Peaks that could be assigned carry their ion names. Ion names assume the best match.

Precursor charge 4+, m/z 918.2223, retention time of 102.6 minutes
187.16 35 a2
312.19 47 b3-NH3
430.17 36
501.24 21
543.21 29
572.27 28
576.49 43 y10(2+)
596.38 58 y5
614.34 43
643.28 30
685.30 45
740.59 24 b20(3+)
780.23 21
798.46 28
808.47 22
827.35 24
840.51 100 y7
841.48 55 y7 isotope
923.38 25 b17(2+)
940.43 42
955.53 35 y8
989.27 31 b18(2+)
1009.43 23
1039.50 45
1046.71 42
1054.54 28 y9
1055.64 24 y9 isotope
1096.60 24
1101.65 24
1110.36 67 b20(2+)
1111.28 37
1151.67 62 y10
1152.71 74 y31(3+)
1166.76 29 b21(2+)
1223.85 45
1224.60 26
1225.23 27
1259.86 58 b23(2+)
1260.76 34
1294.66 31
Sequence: TLNVNSLLHIVGHGDFQMNQIDAPVDPFPLNPR as its M+1 isotope 75% / TLNVNSLLHIVGHGDFQMN(deam)QIDAPVDPFPLNPR 5% / something unlisted 20%

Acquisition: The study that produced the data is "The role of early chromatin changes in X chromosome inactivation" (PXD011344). The sample is from Mus musculus. Conditions of this sample: strain: TX1072 female embryonic stem cell line or derived clone; material: embryonic stem cell nuclear extract; extract: anti-FLAG immunoprecipitation, on-bead digest. Enzyme used for proteolysis: trypsin. For these measurements the instrument was Orbitrap Fusion and fragmentation was done by HCD. MS2 resolution: low (0.5 m/z tolerance).